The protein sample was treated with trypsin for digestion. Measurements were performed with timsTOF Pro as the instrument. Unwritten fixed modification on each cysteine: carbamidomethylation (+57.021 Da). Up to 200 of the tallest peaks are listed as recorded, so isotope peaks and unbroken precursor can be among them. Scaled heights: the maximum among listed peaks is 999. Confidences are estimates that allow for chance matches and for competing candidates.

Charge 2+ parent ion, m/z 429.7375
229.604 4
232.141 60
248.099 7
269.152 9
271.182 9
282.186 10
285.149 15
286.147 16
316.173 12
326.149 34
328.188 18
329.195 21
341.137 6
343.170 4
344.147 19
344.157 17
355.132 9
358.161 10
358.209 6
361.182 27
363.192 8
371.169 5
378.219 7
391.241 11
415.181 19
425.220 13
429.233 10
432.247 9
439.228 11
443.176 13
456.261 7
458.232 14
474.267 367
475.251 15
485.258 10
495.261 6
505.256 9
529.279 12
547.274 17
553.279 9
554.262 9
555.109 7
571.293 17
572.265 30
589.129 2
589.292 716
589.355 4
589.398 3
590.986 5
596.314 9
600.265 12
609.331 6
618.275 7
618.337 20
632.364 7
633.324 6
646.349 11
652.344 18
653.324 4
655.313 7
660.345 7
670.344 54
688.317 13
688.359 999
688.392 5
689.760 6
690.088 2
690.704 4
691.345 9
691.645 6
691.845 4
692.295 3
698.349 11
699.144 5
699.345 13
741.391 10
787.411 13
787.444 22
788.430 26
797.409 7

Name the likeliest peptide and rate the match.
* AVVDLEGR (99%)

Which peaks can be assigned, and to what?
y(2) at 232.141, y(3) at 361.182, y(4) at 474.267, y(5) at 589.292, y(6) at 688.359, y(3)-H2O at 343.170, y(3)-NH3 at 344.157, y(4)-H2O at 456.261, y(5)-H2O at 571.293, y(5)-NH3 at 572.265, y(5)-H2O++ at 286.147, y(6)-H2O at 670.344, b(6)-H2O at 609.331, int VDL at 328.188, int DLE at 358.161, int DLEG at 415.181

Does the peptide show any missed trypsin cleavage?
No missed cleavages.

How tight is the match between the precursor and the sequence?
From the calculated m/z, 429.7376, an error of -0.3 ppm follows.

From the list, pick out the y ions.
y2, y3, y4, y5 and y6.

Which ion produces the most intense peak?
m/z: 688.359 | Ion: y(6) | Description: the last 6 residues (VDLEGR), charge 1+